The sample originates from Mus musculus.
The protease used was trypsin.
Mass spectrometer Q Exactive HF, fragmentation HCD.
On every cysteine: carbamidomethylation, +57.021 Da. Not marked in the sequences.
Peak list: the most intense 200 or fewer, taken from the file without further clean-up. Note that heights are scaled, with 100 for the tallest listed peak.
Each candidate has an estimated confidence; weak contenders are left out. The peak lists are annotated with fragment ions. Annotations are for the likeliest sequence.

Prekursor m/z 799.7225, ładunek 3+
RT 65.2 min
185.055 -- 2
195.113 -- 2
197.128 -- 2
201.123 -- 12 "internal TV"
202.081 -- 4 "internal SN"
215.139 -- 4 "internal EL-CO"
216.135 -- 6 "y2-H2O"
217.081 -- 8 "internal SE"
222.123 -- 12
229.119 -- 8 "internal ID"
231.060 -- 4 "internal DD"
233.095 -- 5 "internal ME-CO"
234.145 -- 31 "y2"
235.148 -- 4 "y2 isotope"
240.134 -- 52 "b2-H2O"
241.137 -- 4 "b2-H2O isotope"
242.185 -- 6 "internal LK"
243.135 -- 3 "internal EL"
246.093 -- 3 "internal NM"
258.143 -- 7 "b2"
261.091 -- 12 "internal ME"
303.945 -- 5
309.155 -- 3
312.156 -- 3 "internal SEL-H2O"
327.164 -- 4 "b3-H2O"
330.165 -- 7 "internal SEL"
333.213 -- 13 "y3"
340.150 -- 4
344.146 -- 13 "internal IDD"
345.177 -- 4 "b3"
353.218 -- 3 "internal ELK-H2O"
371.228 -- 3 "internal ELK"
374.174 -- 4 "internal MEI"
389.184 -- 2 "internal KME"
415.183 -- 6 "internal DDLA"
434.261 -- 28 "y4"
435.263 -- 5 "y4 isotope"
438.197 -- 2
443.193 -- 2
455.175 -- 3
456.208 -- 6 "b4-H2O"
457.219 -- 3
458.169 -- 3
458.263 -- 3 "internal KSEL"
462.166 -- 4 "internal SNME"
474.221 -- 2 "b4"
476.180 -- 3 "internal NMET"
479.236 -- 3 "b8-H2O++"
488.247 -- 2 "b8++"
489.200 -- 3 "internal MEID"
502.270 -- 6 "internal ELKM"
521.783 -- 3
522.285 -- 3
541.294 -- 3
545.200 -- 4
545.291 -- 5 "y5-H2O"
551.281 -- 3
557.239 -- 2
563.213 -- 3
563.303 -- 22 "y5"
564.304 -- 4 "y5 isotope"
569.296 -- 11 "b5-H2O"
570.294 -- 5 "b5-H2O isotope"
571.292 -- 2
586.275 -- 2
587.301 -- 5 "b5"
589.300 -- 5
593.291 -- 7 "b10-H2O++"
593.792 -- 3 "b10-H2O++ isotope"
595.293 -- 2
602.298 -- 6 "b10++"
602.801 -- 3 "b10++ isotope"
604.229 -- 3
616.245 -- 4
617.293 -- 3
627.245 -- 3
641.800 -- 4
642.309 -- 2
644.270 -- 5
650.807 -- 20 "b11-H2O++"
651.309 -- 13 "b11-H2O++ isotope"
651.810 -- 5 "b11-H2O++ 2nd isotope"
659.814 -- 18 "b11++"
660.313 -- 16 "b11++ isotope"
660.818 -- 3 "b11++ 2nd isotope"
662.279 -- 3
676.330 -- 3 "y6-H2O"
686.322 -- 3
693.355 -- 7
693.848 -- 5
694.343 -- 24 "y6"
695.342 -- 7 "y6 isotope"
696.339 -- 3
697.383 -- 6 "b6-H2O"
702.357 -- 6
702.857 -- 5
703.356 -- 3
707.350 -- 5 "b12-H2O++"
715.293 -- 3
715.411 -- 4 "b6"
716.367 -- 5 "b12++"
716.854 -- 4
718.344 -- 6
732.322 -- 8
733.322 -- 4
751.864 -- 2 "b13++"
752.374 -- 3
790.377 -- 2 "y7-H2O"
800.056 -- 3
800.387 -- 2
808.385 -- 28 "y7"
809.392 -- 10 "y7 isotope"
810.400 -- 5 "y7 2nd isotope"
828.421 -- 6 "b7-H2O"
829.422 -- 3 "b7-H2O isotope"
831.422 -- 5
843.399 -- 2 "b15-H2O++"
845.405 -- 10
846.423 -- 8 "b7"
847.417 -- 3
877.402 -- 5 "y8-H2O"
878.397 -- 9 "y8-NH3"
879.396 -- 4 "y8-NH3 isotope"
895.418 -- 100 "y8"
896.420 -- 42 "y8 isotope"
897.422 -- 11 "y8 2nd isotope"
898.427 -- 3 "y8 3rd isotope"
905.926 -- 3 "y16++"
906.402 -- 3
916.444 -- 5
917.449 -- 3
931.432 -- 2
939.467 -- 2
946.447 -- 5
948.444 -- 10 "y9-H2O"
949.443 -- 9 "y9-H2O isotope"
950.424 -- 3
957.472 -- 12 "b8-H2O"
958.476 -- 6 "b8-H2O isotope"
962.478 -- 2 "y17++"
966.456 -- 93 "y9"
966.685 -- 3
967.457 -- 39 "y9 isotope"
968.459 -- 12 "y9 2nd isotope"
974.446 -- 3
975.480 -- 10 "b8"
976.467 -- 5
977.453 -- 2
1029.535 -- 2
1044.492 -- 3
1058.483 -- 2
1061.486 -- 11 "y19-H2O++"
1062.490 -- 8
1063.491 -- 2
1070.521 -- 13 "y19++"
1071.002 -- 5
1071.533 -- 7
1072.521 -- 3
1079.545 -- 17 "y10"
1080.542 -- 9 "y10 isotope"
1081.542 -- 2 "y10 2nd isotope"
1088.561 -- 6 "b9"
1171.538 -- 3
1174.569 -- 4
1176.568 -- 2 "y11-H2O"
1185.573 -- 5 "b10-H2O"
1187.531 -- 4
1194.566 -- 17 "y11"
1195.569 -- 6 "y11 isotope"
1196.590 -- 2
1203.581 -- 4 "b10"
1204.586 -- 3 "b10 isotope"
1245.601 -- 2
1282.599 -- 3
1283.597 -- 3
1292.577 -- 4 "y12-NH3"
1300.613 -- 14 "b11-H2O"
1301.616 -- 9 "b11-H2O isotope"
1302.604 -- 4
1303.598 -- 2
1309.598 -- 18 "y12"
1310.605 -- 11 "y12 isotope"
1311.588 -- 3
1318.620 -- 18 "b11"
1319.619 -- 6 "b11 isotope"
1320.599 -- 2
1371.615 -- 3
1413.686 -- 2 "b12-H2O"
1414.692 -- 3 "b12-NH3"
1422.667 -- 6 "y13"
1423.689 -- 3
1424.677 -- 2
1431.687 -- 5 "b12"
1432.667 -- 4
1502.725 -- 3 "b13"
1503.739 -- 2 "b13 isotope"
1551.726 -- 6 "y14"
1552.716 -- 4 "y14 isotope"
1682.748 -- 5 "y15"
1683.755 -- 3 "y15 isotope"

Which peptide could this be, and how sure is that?
EKSELKMEIDDLASNMETVSK (prob. 99%)

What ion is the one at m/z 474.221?
That's b4 at m/z 474.221, in other words the first 4 residues (EKSE), charge 1+.

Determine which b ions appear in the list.
b2, b3, b4, b5, b6, b7, b8, b9, b10, b11, b12 and b13.

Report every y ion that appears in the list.
y2, y3, y4, y5, y6, y7, y8, y9, y10, y11, y12, y13, y14, y15, y16, y17 and y19.

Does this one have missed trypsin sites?
2 found, after K2 and K6.